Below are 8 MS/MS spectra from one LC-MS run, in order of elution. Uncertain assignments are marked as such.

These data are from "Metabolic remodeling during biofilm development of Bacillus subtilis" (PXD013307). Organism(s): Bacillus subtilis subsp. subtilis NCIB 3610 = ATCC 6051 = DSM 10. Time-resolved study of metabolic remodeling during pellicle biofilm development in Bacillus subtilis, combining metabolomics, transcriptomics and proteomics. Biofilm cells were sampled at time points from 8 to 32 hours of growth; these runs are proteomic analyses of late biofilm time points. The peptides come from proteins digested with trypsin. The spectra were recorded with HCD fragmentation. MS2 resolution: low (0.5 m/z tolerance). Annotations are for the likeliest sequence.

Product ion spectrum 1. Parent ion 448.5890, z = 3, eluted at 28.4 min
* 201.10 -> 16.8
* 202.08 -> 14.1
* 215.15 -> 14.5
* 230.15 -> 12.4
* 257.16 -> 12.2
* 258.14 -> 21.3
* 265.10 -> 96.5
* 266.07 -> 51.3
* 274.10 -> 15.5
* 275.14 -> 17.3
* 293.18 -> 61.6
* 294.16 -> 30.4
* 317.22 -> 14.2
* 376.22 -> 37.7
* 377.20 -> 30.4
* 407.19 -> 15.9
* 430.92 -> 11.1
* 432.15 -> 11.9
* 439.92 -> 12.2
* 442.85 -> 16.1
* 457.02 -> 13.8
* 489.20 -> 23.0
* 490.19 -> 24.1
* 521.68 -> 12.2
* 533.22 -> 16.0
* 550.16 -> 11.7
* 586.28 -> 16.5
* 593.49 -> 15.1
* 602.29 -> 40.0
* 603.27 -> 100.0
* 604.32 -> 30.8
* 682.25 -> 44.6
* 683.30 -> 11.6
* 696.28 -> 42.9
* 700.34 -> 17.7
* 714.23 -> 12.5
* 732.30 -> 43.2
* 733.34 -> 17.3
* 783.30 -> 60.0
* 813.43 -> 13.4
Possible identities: no confident match
Observed mass: 1342.745 Da

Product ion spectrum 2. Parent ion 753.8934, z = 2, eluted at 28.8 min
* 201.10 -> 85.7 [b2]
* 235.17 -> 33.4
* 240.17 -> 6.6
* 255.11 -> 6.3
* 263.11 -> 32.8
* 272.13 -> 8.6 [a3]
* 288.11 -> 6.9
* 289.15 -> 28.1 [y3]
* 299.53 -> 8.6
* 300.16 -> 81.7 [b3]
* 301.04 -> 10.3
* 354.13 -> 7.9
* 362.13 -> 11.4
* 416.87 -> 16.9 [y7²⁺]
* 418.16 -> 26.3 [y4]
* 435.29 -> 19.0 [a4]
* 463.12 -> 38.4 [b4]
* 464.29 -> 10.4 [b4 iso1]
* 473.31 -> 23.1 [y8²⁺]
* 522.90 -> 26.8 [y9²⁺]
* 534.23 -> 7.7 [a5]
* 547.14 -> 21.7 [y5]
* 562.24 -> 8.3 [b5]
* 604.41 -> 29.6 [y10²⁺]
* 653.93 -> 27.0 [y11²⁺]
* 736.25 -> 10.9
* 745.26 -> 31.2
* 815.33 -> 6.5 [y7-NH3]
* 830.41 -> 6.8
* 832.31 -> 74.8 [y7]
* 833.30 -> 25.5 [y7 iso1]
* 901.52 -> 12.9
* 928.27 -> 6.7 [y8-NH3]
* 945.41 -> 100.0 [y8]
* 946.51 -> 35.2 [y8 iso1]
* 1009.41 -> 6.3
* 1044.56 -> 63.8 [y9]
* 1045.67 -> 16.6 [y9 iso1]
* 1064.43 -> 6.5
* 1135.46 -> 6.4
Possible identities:
- AEVYVLSK[+70.0419]EEGGR | 90%
Mods: butyrylation on K8; Matched intensity: 79%; Species: Bacillus subtilis; Observed mass: 1505.772 Da; Order not shown by the fragments: A1-E2, S7-K8, G11-R13

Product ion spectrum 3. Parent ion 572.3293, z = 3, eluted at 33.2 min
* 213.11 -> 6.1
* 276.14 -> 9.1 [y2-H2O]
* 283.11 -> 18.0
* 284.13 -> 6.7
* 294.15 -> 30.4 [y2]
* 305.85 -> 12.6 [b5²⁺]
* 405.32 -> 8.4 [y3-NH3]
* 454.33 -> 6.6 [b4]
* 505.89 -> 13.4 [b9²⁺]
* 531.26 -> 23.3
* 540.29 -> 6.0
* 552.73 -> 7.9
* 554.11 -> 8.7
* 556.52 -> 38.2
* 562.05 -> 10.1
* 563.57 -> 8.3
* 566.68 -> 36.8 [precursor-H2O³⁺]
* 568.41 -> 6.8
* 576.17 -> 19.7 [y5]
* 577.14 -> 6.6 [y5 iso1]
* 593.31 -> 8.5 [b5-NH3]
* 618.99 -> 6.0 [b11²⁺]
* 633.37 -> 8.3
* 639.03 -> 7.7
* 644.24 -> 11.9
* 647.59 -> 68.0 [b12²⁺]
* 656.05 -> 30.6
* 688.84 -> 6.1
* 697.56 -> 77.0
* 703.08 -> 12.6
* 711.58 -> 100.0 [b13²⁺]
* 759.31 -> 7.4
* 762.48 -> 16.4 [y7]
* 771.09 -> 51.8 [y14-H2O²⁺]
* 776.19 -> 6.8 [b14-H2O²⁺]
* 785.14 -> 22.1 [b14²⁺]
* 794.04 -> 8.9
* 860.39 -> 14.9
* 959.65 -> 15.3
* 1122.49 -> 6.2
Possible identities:
- RIIARPFVGEPGQFK | 99%
Mods: none; Matched intensity: 55%; Species: Bacillus subtilis; Observed mass: 1713.966 Da; Order not shown by the fragments: R1-A4, P6-V8

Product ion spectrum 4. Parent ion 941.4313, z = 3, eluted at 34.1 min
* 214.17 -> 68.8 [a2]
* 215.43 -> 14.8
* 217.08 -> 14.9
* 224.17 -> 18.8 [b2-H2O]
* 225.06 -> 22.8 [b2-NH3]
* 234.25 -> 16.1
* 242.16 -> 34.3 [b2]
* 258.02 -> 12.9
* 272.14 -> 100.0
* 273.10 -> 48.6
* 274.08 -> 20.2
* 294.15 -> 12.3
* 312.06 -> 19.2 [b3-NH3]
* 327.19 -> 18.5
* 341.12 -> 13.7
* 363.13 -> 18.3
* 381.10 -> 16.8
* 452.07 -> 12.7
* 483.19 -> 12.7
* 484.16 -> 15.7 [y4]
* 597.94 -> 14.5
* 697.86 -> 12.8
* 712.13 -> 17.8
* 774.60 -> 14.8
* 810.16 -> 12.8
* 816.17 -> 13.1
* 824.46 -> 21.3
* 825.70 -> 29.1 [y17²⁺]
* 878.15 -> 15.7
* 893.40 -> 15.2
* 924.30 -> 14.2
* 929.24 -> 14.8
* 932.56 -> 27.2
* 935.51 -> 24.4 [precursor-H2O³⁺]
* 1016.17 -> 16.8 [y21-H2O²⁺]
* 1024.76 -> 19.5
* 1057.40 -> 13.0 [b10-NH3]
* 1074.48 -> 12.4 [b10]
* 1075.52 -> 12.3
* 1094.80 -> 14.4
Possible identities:
- QLSSEQTENGVVCASAGNHAQGVAFSCK | 90%
Mods: none; Matched intensity: 32%; Species: Bacillus subtilis; Observed mass: 2821.272 Da; Order not shown by the fragments: Q1-L2, S3-G10, V12-A24, F25-K28

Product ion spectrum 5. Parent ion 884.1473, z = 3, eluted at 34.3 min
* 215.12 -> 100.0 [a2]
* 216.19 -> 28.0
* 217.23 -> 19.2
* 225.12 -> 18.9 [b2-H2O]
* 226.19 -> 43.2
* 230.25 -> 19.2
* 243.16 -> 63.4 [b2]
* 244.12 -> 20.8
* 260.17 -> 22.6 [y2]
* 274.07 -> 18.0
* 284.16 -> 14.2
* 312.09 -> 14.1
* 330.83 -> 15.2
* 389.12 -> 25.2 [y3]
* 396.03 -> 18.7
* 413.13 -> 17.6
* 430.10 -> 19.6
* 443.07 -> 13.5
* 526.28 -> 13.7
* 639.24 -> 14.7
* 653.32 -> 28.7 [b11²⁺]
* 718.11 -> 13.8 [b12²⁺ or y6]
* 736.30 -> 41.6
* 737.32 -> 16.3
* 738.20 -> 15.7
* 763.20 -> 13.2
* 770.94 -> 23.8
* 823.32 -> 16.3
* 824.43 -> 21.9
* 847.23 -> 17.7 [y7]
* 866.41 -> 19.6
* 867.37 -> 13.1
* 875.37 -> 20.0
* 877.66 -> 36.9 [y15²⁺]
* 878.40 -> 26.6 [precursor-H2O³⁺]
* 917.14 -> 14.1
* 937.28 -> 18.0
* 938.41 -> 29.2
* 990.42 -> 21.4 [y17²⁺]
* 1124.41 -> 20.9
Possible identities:
- ELVDNTPKPLK[+70.0419]EGIAKEEAEELK | 15%
- ELVDNTPKPLKEGIAK[+70.0419]EEAEELK | 15%
- none of these | 70%
The peaks do not settle the modification site.
Observed mass: 2649.420 Da

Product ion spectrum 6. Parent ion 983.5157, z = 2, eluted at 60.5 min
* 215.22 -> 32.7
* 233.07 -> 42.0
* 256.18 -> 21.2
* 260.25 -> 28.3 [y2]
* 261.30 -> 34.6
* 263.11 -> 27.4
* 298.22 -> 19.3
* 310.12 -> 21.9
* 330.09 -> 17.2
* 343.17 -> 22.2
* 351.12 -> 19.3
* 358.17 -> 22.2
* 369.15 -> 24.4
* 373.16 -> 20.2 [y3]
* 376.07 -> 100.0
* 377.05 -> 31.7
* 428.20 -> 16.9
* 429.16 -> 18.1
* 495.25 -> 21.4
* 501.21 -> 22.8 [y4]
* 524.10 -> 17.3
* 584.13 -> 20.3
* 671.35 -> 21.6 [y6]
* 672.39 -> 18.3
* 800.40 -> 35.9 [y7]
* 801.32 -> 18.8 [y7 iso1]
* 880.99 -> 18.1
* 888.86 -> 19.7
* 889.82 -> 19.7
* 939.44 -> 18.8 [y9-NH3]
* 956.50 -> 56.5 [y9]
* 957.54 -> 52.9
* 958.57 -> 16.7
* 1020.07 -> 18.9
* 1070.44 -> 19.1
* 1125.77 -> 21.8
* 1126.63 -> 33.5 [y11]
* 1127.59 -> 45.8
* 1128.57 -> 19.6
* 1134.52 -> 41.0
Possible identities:
- TSPYDFQ[+0.9840]GLGVEGLQILK | 40%
- TSPYDFQGLGVEGLQ[+0.9840]ILK | 15%
- TSPYDFQGLGVEGLQILK with an M+1 precursor | 10%
- none of these | 35%
Observed mass: 1965.017 Da

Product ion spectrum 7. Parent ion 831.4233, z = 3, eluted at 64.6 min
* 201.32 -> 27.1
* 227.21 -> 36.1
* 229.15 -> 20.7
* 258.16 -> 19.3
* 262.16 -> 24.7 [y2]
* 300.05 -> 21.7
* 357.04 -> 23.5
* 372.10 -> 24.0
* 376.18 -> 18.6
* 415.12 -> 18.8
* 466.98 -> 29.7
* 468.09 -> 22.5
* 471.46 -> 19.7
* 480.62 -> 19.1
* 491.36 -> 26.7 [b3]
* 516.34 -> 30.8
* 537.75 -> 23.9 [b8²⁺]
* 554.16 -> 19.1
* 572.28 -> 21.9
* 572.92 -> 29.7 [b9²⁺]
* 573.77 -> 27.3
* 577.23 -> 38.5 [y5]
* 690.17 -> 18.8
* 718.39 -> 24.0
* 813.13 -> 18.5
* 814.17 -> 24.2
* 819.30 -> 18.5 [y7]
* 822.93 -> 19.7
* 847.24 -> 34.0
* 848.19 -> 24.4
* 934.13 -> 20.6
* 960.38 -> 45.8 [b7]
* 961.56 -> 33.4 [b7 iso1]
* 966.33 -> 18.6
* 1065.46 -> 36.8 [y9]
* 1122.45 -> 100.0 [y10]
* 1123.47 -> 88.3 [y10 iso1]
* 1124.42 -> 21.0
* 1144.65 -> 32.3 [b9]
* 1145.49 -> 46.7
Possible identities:
- YK[+70.0419]ELQDIIAILGMDELGEEDK | 85%
- none of these | 15%
Mods: butyrylation on K2; Matched intensity: 43%; Species: Bacillus subtilis; Observed mass: 2491.248 Da; Order not shown by the fragments: Y1-E3, L4-I7, M13-D14, E15-L16, G17-E19, D20-K21

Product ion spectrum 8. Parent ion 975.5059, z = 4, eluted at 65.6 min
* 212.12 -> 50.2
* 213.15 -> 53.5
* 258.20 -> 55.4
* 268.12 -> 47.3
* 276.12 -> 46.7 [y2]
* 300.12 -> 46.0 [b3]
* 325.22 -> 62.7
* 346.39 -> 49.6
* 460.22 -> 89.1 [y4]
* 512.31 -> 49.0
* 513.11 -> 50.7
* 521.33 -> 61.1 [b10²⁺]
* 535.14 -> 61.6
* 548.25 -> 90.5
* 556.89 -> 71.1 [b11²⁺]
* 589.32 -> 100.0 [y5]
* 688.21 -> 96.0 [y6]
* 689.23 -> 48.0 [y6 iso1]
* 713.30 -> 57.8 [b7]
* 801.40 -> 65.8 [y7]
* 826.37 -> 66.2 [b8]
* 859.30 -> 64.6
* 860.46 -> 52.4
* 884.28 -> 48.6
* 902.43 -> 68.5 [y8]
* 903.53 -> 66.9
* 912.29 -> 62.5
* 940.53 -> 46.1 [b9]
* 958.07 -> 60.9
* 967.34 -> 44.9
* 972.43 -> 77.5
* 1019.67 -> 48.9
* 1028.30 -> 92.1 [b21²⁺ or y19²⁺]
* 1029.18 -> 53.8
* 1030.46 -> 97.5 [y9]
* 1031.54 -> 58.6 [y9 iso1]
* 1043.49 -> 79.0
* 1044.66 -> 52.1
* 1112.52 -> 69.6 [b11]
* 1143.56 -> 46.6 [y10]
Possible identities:
- SVLSAK[+70.0419]GLNTAVGDEGGFAPNLGSNEEALQTIVEAIEK | 35%
- none of these | 65%
Observed mass: 3897.994 Da